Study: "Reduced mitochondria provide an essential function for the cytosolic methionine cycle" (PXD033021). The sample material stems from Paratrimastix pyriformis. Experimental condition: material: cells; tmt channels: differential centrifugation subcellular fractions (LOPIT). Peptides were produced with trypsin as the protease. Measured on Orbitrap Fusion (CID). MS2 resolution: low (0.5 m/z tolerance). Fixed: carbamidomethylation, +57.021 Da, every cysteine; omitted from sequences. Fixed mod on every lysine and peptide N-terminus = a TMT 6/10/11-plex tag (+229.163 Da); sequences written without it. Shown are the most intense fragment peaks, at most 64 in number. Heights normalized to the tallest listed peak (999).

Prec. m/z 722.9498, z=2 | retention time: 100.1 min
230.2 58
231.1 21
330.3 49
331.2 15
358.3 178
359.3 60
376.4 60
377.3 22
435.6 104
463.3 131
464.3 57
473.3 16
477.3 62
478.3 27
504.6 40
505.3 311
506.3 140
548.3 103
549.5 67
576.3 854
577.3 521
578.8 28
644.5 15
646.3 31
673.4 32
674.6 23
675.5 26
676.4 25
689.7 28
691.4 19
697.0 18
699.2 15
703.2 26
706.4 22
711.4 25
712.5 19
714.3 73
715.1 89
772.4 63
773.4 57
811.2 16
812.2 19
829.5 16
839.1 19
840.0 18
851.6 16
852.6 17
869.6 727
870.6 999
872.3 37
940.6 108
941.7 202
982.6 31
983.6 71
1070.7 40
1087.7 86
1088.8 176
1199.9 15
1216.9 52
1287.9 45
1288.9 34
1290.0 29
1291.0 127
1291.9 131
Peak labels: y1 +K (376.4); y2 +S (463.3); y4 +VI (675.5); y5 +P (772.4); y6 +P (869.6); y6²⁺ (435.6); y7 +A (940.6); y8 +F (1087.7); b1 +Q (358.3); b2 +F (505.3); b4 +AP (673.4); b7 +PVI (982.6); y8-NH3 (1070.7); a1 (330.3); a2 (477.3); a3 (548.3); b3 or y3 (576.3); b2+i (506.3)
Call: QFAPPVISK
Assignment confidence: firm, 99%
Alternative assignments: -
Chemical formula: C63[13C]8H115N13[15N]2O16
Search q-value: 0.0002
From protein: Ribosome biogenesis protein BMS1 (PAPYR_7840, A0ABQ8UEF3)
Protein's organism: Paratrimastix pyriformis
Observed mass: 1443.885 Da